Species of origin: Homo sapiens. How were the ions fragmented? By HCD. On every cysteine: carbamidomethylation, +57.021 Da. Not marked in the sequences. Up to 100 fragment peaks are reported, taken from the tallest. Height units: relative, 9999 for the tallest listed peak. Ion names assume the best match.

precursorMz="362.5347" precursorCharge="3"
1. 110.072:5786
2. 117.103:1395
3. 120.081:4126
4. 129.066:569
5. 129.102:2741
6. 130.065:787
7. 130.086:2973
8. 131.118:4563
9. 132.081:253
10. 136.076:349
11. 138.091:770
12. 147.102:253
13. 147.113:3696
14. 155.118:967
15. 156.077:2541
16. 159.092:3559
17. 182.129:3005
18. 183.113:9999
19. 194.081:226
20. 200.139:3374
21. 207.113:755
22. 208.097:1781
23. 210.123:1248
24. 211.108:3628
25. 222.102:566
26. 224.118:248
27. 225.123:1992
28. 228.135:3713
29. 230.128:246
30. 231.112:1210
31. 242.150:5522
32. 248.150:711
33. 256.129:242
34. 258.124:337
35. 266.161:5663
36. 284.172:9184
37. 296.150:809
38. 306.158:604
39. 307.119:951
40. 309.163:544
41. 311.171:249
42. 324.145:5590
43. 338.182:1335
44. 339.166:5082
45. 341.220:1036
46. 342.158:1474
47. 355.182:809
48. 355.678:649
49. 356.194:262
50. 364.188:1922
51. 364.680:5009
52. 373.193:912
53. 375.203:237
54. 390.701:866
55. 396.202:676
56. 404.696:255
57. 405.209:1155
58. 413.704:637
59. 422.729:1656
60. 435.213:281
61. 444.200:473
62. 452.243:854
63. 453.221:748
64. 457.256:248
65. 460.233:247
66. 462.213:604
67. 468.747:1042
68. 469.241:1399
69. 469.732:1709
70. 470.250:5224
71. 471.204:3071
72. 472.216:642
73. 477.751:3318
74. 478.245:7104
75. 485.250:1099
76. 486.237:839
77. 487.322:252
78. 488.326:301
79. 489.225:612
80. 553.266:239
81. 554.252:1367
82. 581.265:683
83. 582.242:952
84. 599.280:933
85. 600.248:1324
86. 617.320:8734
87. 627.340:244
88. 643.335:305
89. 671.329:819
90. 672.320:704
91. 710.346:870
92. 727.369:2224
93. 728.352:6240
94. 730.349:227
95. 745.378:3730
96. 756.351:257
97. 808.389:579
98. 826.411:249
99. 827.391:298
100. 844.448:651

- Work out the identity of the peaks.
  147.11: y1; 284.17: y2; 470.25: y3; 617.32: y4; 309.16: y4^2+; 745.38: y5; 373.19: y5^2+; 844.45: y6; 422.73: y6^2+; 242.15: b2; 341.22: b3; 129.10: y1-H2O; 130.09: y1-NH3; 266.16: y2-H2O; 452.24: y3-H2O; 453.22: y3-NH3; 728.35: y5-NH3; 364.68: y5-NH3^2+; 478.25: y7-NH3^2+; 225.12: b2-NH3; 200.14: int(QV-CO); 228.14: int(QV); 296.15: int(WH-CO); 324.15: int(WH); 356.19: int(QVQ); 375.20: int(VQF); 462.21: int(QFW); 110.07: Imm-H; 120.08: Imm-F; 159.09: Imm-W

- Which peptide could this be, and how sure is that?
  LQVQFWHK - 0.99

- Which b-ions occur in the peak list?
  b2 and b3.

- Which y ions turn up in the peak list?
  y1, y2, y3, y4, y5 and y6.

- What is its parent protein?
  Deoxyribonuclease-2-alpha (DNASE2, O00115), residues 251 to 258.

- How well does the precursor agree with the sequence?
  The calculated m/z comes out at 362.5345, for an error of +0.4 ppm.